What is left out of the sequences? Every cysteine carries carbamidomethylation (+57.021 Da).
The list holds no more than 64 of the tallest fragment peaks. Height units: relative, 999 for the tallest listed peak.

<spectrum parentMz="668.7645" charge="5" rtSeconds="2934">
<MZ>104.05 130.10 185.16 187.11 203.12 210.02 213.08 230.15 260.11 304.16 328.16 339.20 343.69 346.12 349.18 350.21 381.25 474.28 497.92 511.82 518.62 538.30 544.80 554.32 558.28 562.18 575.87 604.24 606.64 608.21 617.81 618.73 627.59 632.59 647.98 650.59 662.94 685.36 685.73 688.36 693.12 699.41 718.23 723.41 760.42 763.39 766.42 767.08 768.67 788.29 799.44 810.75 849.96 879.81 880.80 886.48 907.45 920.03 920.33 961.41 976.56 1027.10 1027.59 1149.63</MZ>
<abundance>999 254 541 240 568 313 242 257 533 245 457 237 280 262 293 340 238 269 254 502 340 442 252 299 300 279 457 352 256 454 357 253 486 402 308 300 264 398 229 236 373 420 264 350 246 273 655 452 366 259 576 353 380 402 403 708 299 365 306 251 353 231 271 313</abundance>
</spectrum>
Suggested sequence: QAALGIMQMVEDTLIEHAHTKPLLPSQLVR
Conf.: 0.90
Elemental formula: C147H247N41O43S2
Precursor mass error: +0.5 ppm
Share of listed intensity explained: 27%
Backbone bonds with an ion: 11 of 29
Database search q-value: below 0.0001
Protein match: Insulin-degrading enzyme (IDE, P14735)
Residues: 736-765
Species: Homo sapiens
Peak assignments:
immonium M: 104.05
internal-EDT: 346.12
y6^2+: 350.21
y9^2+: 511.82
b6: 554.32
y10^2+: 575.87
b7: 685.36
y6: 699.41
y19^3+: 723.41
y20^3+: 766.42
y21^3+: 799.44
y16^2+: 920.03
y17^2+: 976.56
y18^2+: 1027.10

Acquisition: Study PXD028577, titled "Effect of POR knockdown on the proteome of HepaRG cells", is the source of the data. The sample comes from Homo sapiens. The sample: strain: HepaRG; material: differentiated HepaRG cells. Proteins were proteolysed with trypsin. The instrument used was 6550 iFunnel Q-TOF LC/MS.